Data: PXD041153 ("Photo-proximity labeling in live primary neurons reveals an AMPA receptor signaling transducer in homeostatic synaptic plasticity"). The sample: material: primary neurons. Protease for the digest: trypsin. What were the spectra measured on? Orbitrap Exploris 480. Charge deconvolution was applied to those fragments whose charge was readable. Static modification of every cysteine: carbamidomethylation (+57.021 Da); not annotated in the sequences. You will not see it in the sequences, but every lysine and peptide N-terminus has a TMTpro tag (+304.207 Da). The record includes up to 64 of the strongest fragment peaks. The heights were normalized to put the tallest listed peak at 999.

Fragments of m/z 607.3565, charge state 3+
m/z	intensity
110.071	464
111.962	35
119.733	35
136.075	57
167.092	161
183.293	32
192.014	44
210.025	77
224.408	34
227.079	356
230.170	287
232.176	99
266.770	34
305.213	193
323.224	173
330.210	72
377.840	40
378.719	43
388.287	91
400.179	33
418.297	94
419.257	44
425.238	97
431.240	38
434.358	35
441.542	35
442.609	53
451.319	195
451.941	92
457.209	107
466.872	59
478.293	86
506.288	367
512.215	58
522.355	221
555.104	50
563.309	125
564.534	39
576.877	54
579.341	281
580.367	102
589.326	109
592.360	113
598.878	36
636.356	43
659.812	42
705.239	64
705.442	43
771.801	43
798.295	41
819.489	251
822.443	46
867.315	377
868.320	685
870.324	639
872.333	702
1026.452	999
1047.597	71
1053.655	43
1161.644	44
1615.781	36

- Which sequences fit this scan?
  LSSLNLDNHAK, confident

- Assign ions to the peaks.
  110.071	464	H immonium
111.962	35	?
119.733	35	?
136.075	57	?
167.092	161	?
183.293	32	?
192.014	44	?
210.025	77	?
224.408	34	?
227.079	356	?
230.170	287	?
232.176	99	?
266.770	34	?
305.213	193	whole tag
323.224	173	?
330.210	72	y3(2+)
377.840	40	?
378.719	43	y4-NH3(2+)
388.287	91	?
400.179	33	?
418.297	94	b1
419.257	44	?
425.238	97	?
431.240	38	?
434.358	35	?
441.542	35	?
442.609	53	?
451.319	195	y1
451.941	92	?
457.209	107	?
466.872	59	?
478.293	86	?
506.288	367	?
512.215	58	?
522.355	221	y2
555.104	50	?
563.309	125	?
564.534	39	?
576.877	54	?
579.341	281	?
580.367	102	?
589.326	109	?
592.360	113	b3
598.878	36	?
636.356	43	?
659.812	42	?
705.239	64	?
705.442	43	b4
771.801	43	?
798.295	41	?
819.489	251	b5
822.443	46	?
867.315	377	?
868.320	685	?
870.324	639	?
872.333	702	?
1026.452	999	?
1047.597	71	b7
1053.655	43	?
1161.644	44	b8
1615.781	36	?

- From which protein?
  Mitochondrial ribosomal protein S35 (Mrps35, A0ABK0LF84), residues 174 to 184.

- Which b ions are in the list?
  b1, b3, b4, b5, b7 and b8.

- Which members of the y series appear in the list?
  y1, y2 and y3.